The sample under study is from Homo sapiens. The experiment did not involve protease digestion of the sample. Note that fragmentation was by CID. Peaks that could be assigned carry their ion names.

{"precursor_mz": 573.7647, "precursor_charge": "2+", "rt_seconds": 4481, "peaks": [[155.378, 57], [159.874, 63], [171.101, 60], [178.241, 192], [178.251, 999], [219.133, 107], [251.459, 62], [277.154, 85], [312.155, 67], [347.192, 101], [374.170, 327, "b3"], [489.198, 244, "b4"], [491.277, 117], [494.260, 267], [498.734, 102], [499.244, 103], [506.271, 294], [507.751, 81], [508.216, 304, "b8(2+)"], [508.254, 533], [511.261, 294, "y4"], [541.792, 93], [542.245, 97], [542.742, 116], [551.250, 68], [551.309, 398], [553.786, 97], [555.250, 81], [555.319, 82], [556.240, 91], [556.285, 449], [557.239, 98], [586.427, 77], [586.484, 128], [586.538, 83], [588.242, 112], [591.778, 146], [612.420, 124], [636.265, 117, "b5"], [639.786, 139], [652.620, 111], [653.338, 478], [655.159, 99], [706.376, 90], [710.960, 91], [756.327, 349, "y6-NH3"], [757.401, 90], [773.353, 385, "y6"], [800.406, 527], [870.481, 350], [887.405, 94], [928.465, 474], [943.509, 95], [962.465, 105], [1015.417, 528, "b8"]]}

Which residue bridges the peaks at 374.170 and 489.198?
Gap of 115.028 observed, consistent with residue mass 115.027 for aspartate (D).

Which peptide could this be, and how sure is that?
[Gln->pyro-Glu]-QYVDFHNQL (confident)
Probably mixed in: RYSVFFQSL, charge 2, m/z 573.80; its peaks: 219.133: y2; 347.192: y3; 494.260: y4; 506.271: b4; 653.338: b5; 800.406: b6; 928.465: b7